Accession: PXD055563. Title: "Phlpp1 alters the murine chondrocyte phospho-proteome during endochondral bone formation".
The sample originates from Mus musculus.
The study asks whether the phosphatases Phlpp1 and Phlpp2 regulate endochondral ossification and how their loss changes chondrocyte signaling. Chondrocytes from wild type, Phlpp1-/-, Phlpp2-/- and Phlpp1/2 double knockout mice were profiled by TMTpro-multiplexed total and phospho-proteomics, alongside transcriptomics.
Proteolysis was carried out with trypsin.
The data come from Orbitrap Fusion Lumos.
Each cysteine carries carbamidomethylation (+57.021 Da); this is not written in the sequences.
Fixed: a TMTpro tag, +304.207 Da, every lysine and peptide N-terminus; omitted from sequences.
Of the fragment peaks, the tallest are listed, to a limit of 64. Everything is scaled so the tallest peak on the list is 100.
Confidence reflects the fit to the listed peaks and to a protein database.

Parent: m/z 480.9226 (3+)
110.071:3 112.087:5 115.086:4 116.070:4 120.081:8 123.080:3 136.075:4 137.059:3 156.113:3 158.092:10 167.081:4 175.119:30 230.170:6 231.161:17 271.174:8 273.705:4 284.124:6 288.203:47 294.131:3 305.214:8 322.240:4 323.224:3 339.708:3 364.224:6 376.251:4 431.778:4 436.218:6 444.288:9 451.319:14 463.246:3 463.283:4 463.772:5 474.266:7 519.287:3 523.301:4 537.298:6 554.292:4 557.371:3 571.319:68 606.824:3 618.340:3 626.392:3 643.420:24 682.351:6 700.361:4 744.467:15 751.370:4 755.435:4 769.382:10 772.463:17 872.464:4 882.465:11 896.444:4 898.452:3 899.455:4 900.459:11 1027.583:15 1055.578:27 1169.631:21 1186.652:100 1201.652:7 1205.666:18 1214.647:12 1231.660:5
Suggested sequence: RLS(+79.97)EPGELR
Confidence: 0.99
Also possible: none in contention
PTMs: phosphorylation on S3
Precursor mass error: +0.1 ppm
Matched intensity: 47%
Cleavages seen: 6 of 8
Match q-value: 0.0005
From protein: E3 ubiquitin-protein ligase RNF168 (Rnf168, Q80XJ2)
Position in protein: 109-117
Order not shown by the fragments: L2-S3, G6-E7
Assigned peaks: y1 at 175.119, y2 at 288.203, y4 at 474.266, y5 at 571.319, y6 at 700.361, b1 2+ at 231.161, y1-NH3 at 158.092, y2-NH3 at 271.174, y5-NH3 at 554.292, y6-H2O at 682.351, y7-H3PO4 at 769.382, y8-H3PO4 at 882.465, b2-NH3 at 557.371, b3-H3PO4 at 643.420, b4-H3PO4 at 772.463, b6-H3PO4 2+ at 463.772, b7-H3PO4 at 1055.578, EPG internal at 284.124, imm(R-NH3) at 112.087, tag ion at 305.214